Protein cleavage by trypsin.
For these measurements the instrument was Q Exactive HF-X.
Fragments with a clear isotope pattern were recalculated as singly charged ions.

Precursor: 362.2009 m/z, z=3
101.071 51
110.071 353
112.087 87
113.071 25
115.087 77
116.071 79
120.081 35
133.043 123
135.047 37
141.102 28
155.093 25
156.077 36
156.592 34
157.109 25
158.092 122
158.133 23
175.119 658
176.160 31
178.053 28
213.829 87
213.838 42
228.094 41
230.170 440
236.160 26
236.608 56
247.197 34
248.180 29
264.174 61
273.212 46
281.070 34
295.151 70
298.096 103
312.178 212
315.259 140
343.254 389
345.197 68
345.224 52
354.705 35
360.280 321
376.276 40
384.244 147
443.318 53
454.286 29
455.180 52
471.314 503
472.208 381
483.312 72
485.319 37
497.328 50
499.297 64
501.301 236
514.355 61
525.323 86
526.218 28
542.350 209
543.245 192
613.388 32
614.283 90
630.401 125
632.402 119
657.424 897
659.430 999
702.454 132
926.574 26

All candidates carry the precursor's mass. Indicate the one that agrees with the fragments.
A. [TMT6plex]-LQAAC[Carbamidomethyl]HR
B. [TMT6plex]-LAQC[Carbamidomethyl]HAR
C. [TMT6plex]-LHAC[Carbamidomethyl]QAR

Candidate A. Looking at matched b and y ions, we get 11 for A, 4 for B and 2 for C.

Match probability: 0.99
Peak assignments:
ion	m/z
Q immonium	101.071
H immonium	110.071
R-NH3 immonium	112.087
C(cam) immonium	133.043
y2(2+)	156.592
y1-H2O	157.109
y1-NH3	158.092
y1	175.119
y3-NH3(2+)	228.094
intact tag	230.170
y3(2+)	236.608
y2-NH3	295.151
int C[Carbamidomethyl]H	298.096
y2	312.178
a1	315.259
b1	343.254
a2	443.318
b2-NH3	454.286
y3-NH3	455.180
b2	471.314
y3	472.208
a3	514.355
b3-NH3	525.323
y4-NH3	526.218
b3	542.350
y4	543.245
b4	613.388
y5	614.283